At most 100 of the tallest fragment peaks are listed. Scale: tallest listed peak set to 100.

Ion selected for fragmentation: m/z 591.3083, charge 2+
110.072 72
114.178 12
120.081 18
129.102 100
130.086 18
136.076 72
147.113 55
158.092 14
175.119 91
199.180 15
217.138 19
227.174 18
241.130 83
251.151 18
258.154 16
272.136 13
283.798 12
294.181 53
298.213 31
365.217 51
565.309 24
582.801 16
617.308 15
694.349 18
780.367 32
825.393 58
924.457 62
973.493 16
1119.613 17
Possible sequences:
1) TRVMEYINR (prob. 0.99)
Formula: C50H84N16O15S
From protein: Clathrin heavy chain 1 (CLTC, Q00610)
Position in protein: 1038-1046
Precursor neutral mass: 1180.602 Da
Order not shown by the fragments: T1-R2, I7-N8
Identified fragments: 136.08 Y immonium, 158.09 y1-NH3+, 175.12 y1+, 241.13 b2-NH3+, 258.15 b2+, 272.14 y2-NH3+, 565.31 y4+, 582.80 p-NH3++, 617.31 b5+, 694.35 y5+, 780.37 b6+, 825.39 y6+, 924.46 y7+

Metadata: Source species: Homo sapiens. The digestion used trypsin. The instrument used was Q Exactive HF.